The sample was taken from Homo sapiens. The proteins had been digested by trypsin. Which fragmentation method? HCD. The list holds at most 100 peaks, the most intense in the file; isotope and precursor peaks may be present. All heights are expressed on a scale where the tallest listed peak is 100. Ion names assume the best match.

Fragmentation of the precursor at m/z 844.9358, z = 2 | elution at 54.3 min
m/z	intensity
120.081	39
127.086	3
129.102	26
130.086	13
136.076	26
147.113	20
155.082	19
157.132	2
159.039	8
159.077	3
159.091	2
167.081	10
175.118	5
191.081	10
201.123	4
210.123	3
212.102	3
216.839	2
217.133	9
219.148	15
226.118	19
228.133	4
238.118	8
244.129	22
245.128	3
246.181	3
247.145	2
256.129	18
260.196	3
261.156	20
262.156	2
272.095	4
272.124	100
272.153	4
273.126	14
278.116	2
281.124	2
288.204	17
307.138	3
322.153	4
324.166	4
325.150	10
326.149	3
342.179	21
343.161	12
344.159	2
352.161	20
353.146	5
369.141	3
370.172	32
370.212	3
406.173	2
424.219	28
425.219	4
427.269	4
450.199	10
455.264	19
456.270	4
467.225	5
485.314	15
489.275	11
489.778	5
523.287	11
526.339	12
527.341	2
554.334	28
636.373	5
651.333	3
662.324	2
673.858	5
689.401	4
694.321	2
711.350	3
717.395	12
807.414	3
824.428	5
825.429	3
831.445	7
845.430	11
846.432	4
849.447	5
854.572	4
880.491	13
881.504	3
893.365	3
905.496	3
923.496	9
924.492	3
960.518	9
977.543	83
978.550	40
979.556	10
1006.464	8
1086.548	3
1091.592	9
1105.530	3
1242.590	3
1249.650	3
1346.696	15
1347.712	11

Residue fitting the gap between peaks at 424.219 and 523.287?
The residue mass of valine (V) is 99.068, which matches the gap of 99.068.

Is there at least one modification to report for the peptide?
Reportable modification: yes; carbamylation on the N-terminus.

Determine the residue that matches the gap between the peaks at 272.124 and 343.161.
A gap of 71.037 fits alanine (A), residue mass 71.037.

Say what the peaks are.
y(1) +K: 147.113
y(2) +N: 261.156
y(3) +Y: 424.219
y(4) +V: 523.287
y(5) +L: 636.373
y(7) +PF: 880.491
y(8) +P: 977.543
y(8)^2: 489.275
y(9) +N: 1091.592
y(11) +GT: 1249.650
y(12) +P: 1346.696
y(12)^2: 673.858
b(1) +[+43.0058]-D: 159.039
b(2) +L: 272.124
b(3) +A: 343.161
y(1)-H2O: 129.102
y(1)-NH3: 130.086
y(8)-NH3: 960.518
b(3)-H2O: 325.150
b(7)-H2O: 694.321
a(2): 244.129
int. PG-CO: 127.086
int. PG: 155.082
int. GT: 159.077
int. NP: 212.102
int. PF-CO: 217.133
int. APG: 226.118
int. PGT-H2O: 238.118
int. PF: 245.128
int. PGT: 256.129
int. PPF: 342.179
int. PGTN: 370.172
int. PPFL: 455.264
int. PGTNP: 467.225
int. PPFLV: 554.334
int. PPFLVY: 717.395
imm(F): 120.081
imm(Y): 136.076
y(2) iso1: 262.156
b(2) iso1: 273.126
y(3) iso1: 425.219
int. PPFL iso1: 456.270
y(8)^2 iso1: 489.778
y(8) iso1: 978.550
y(8) iso2: 979.556

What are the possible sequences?
[+43.0058]-DLAPGTNPPFLVYNK
Certainty: 0.99

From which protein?
Chloride intracellular channel protein 2 (CLIC2, O15247), residues 63 to 77.

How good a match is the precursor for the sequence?
Compared with the calculated m/z (844.9358), the error amounts to 0.0 ppm.

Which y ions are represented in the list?
y1, y2, y3, y4, y5, y7, y8, y9, y11 and y12.